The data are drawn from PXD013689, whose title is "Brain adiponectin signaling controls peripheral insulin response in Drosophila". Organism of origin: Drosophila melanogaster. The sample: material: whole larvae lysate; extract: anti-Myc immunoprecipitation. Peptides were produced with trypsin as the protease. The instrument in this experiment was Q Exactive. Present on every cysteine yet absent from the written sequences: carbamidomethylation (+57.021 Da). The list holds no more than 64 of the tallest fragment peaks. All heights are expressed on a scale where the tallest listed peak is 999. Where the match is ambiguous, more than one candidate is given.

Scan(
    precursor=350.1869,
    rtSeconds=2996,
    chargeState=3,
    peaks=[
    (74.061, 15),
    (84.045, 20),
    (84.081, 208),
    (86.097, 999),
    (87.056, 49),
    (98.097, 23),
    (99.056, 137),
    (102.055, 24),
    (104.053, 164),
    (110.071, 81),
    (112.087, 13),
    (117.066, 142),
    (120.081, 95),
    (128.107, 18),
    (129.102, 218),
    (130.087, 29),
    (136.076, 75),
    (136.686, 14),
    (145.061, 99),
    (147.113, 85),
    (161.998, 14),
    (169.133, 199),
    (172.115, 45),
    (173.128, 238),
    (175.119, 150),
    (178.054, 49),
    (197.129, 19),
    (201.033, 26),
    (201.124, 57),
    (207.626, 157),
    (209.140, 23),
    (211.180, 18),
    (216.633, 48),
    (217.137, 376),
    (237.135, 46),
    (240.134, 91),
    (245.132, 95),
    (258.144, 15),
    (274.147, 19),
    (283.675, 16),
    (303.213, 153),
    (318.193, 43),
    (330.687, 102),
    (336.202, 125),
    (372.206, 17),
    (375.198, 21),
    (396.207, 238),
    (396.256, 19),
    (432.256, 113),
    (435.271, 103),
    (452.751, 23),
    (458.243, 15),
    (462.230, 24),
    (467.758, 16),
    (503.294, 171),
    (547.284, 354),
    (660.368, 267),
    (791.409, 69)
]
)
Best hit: GSLMIDEKR (confident)
Mods: none
Theoretical neutral mass: 1047.5383 Da
Error: +0.6 ppm
Intensity explained: 70%
Assignments:
imm. E-H2O	84.045
imm. K-NH3	84.081
imm. L/I	86.097
imm. E	102.055
imm. M	104.053
imm. R-NH3	112.087
a2	117.066
b2	145.061
int SL-CO	173.128
y1	175.119
int SL	201.124
y3-H2O++	207.626
y3++	216.633
int LM-CO	217.137
b3-H2O	240.134
int LM	245.132
b3	258.144
y4++	274.147
y2	303.213
y5++	330.687
y6++	396.207
y3	432.256
y7++	452.751
y4	547.284
y5	660.368
y6	791.409